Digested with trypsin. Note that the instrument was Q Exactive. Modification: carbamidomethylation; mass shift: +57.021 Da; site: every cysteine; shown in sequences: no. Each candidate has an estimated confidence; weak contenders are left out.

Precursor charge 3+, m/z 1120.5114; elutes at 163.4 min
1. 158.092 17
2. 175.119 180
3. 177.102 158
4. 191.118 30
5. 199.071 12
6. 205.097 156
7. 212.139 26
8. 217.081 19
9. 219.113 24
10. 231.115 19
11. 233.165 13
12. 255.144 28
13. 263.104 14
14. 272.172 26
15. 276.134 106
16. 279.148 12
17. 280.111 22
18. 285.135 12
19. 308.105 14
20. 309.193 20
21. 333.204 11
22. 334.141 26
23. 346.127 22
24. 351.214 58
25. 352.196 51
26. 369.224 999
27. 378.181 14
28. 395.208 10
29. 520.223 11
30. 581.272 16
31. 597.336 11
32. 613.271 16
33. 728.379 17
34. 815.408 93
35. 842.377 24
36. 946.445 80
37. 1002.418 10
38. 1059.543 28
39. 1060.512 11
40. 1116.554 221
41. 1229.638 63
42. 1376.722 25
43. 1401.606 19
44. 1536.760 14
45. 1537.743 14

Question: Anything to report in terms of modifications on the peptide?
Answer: No.

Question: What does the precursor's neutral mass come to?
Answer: The neutral mass is 3358.512 Da, from (m/z − 1.00728) × 3.

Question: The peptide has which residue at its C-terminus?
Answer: Arginine (R).

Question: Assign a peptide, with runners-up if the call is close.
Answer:
  GFAFDTEDVNFHTDNLCFIGLMSMIDPPR 0.99

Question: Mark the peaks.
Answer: 158.092 is y1-NH3 | 175.119 is y1 | 177.102 is a2 | 191.118 is FA-CO internal | 199.071 is DT-H2O internal | 205.097 is b2 | 217.081 is DT internal | 219.113 is FA internal | 255.144 is y2-NH3 | 263.104 is FD internal | 272.172 is y2 | 276.134 is b3 | 280.111 is CF-CO internal | 285.135 is FH internal | 308.105 is CF internal | 334.141 is AFD internal | 346.127 is DTE internal | 351.214 is y3-H2O | 352.196 is y3-NH3 | 369.224 is y3 | 520.223 is b5-H2O | 597.336 is y5 | 728.379 is y6 | 815.408 is y7 | 946.445 is y8 | 1059.543 is y9 | 1116.554 is y10 | 1229.638 is y11

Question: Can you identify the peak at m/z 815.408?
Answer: Assignment for m/z 815.408: y7, i.e. the last 7 residues (SMIDPPR), charge 1+.

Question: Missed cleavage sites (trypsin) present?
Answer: There are none.

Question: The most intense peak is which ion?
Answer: The ion y3 gives the peak at m/z 369.224; it corresponds to the last 3 residues (PPR), charge 1+.